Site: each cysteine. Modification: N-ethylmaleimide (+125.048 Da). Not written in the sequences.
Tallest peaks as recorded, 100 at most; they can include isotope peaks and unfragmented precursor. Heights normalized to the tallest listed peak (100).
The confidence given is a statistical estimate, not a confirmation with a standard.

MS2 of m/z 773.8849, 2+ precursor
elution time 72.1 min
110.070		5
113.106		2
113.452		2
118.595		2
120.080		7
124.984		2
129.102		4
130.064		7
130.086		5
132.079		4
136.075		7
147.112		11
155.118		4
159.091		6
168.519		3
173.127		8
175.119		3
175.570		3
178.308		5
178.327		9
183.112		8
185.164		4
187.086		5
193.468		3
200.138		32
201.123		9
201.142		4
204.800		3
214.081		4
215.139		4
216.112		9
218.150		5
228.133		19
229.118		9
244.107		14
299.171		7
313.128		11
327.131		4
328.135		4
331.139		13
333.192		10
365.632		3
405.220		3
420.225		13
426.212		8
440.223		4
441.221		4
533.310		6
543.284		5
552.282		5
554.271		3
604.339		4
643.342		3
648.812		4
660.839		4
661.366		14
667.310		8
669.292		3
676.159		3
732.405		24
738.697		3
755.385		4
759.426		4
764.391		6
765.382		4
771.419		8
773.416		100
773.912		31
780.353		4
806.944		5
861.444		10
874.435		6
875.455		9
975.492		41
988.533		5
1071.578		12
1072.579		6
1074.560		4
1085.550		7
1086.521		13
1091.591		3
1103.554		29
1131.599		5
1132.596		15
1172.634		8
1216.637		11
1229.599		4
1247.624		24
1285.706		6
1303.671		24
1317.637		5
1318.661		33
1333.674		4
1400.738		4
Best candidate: GWSLQNEAGALSWK
Certainty: very strong
Cleavages seen: 12 of 13
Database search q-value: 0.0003
Observed mass: 1545.755 Da
Peak annotations: y1 147.11, y2 333.19, y3 420.23, y4 533.31, y5 604.34, y6 661.37, y7 732.41, y8 861.44, y9 975.49, y10 1103.55, y10++ 552.28, y11 1216.64, y12 1303.67, b2 244.11, b3 331.14, y1-H2O 129.10, y1-NH3 130.09, y10-H2O 1085.55, y10-NH3 1086.52, y12-H2O++ 643.34, b3-H2O 313.13, b4-H2O 426.21, b5-H2O 554.27, b6-NH3 669.29, a2 216.11, prec-NH3++ 765.38, SL-CO internal 173.13, SL-H2O internal 183.11, SL internal 201.12, immonium W 159.09

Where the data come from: Species in the dataset: Yarrowia lipolytica and Rhodotorula toruloides. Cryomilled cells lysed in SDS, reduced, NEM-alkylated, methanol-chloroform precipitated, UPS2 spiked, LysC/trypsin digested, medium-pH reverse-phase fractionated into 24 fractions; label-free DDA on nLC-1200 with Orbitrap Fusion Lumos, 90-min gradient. Recorded for this sample: strain: IFO0880; material: cells; method: label-free data-dependent acquisition, Orbitrap Fusion Lumos. The enzyme used for digestion was trypsin. Frag. method: HCD.